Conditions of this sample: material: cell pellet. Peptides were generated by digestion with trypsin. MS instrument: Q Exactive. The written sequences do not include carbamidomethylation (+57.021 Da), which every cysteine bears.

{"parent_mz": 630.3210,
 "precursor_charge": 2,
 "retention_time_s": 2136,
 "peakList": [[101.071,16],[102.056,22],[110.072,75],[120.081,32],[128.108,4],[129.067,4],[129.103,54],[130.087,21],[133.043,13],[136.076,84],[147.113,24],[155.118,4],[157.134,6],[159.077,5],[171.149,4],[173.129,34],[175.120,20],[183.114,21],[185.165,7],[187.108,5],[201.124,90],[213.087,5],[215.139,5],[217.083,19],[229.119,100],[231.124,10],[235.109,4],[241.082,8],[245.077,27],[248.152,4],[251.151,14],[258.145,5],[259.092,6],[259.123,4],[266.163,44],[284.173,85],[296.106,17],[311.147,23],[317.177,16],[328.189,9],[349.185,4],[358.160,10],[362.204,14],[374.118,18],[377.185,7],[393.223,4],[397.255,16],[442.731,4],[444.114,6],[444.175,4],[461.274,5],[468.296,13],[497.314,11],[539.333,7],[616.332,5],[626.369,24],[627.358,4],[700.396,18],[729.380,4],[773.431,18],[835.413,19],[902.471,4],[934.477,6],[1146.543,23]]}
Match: IDEEFSAAIHK
Reliability: confident
Other possibilities: -
PTMs: none | Calculated mass: 1258.6194 Da | Mass error: +6.4 ppm | Intensity explained: 65% | From protein: Glycosyl hydrolase family 13 catalytic domain-containing protein (HMPREF9195_02376, A0AA87NNQ5) | Neutral mass: 1258.627 Da
Peak identities: Imm-E = 102.056, Imm-H = 110.072, Imm-F = 120.081, y1-H2O = 129.103, y1-NH3 = 130.087, y1 = 147.113, int(SA) = 159.077, a2 = 201.124, int(DE-CO) = 217.083, b2 = 229.119, int(FS) = 235.109, int(EE-H2O) = 241.082, int(DE) = 245.077, int(IH) = 251.151, int(EE) = 259.092, y2-H2O = 266.163, y2 = 284.173, b3 = 358.160, int(DEE) = 374.118, int(FSAA) = 377.185, int(AAIH) = 393.223, y3 = 397.255, y8-H2O++ = 442.731, y4 = 468.296, y5 = 539.333, y6 = 626.369, y7 = 773.431, y8 = 902.471, y10 = 1146.543